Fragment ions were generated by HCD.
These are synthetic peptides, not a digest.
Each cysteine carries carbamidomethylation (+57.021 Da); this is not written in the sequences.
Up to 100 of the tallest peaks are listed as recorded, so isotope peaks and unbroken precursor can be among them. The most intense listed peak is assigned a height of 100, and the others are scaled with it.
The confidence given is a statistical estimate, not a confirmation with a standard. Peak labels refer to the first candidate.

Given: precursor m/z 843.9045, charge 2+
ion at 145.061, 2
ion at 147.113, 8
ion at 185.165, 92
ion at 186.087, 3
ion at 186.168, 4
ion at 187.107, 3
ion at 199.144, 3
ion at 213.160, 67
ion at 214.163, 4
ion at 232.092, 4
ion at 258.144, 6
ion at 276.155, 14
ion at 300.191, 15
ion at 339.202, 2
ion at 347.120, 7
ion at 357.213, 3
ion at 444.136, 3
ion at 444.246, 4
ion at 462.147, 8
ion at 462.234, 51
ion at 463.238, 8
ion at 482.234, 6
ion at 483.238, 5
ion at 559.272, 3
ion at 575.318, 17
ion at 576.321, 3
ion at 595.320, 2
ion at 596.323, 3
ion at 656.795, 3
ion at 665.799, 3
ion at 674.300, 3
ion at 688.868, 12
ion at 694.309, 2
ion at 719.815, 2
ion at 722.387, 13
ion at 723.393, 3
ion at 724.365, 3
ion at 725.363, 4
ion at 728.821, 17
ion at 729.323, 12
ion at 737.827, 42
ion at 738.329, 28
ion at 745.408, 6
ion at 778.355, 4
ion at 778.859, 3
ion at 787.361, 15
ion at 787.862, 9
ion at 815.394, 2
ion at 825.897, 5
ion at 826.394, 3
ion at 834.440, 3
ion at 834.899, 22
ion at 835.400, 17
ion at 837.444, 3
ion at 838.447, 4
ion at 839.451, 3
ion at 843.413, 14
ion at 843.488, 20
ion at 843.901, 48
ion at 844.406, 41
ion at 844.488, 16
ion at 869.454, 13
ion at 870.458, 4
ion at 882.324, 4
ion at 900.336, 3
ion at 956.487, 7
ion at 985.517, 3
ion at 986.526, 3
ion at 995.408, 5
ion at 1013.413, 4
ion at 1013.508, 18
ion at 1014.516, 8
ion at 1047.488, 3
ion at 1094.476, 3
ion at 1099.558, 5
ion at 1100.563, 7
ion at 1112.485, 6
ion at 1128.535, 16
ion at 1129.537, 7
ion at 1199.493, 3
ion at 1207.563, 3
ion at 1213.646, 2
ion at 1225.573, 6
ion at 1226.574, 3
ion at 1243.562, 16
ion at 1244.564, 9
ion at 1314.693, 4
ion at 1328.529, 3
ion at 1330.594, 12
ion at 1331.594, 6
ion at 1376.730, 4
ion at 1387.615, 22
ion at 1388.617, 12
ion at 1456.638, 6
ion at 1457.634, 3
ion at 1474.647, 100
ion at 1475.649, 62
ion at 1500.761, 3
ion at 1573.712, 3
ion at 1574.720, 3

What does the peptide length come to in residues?
Residue count: 15.

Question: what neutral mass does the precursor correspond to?
Subtract 1.00728 from the m/z and multiply the result by 2: 1685.794 Da.

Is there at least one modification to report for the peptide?
No modification to report.

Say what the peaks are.
* 147.113 = y1 +K
* 276.155 = y2 +E
* 462.234 = y3 +W
* 575.318 = y4 +I
* 722.387 = y5 +F
* 869.454 = y6 +F
* 956.487 = y7 +S
* 1013.508 = y8 +G
* 1128.535 = y9 +D
* 1243.562 = y10 +D
* 1330.594 = y11 +S
* 665.799 = y11(2+)
* 1387.615 = y12 +G
* 694.309 = y12(2+)
* 1474.647 = y13 +S
* 737.827 = y13(2+)
* 1573.712 = y14 +V
* 787.361 = y14(2+)
* 213.160 = b2 +IV
* 300.191 = b3 +S
* 357.213 = b4 +G
* 444.246 = b5 +S
* 559.272 = b6 +D
* 674.300 = b7 +D
* 1112.485 = b11
* 1225.573 = b12 +I
* 258.144 = y2-H2O
* 656.795 = y11-H2O(2+)
* 1456.638 = y13-H2O
* 728.821 = y13-H2O(2+)
* 778.355 = y14-H2O(2+)
* 339.202 = b4-H2O
* 1094.476 = b11-H2O
* 1207.563 = b12-H2O
* 185.165 = a2
* 834.899 = parent-H2O(2+)
* 843.901 = parent(2+)
* 145.061 = SG internal
* 187.107 = VS internal
* 232.092 = SGS internal
* 347.120 = SGSD internal
* 186.168 = a2 M+1
* 214.163 = b2 M+1
* 463.238 = y3 M+1
* 576.321 = y4 M+1
* 723.393 = y5 M+1
* 729.323 = y13-H2O(2+) M+1
* 738.329 = y13(2+) M+1
* 778.859 = y14-H2O(2+) M+1
* 787.862 = y14(2+) M+1
* 835.400 = parent-H2O(2+) M+1
* 844.406 = parent(2+) M+1
* 870.458 = y6 M+1
* 1014.516 = y8 M+1
* 1129.537 = y9 M+1
* 1226.574 = b12 M+1
* 1244.564 = y10 M+1
* 1331.594 = y11 M+1
* 1388.617 = y12 M+1
* 1457.634 = y13-H2O M+1
* 1475.649 = y13 M+1
* 1574.720 = y14 M+1

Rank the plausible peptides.
1) IVSGSDDGSFFIWEK, 0.99